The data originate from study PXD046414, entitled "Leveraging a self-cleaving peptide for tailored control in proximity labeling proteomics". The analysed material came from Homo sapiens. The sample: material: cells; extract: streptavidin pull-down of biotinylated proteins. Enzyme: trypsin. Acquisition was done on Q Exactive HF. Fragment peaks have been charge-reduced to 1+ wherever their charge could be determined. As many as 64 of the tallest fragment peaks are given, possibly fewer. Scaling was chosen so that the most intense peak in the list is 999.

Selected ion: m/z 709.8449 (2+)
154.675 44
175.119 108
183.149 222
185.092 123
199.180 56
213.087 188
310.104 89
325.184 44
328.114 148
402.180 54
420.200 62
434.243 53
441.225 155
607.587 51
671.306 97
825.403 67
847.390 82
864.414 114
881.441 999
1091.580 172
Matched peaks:
  175.119 y1 +R
  420.200 y3 +NM
  671.306 y5 +NH
  881.441 y7 +PL
  441.225 y7²⁺
  1091.580 y9 +PI
  213.087 b2 +DP
  328.114 b3 +D
  864.414 y7-NH3
  310.104 b3-H2O
  185.092 a2
First choice: DPDPIPLNHNMR
Certainty: near certain
Alternatives: none found
Modifications: none
Formula: C60H95N19O19S
Bond coverage: 6 of 11
Protein match: Mediator of RNA polymerase II transcription subunit 1 (MED1, Q15648)
Protein's organism: Homo sapiens
Observed mass: 1417.675 Da
Order taken from the database: D1-P2, P4-I5, P6-L7, N8-H9, N10-M11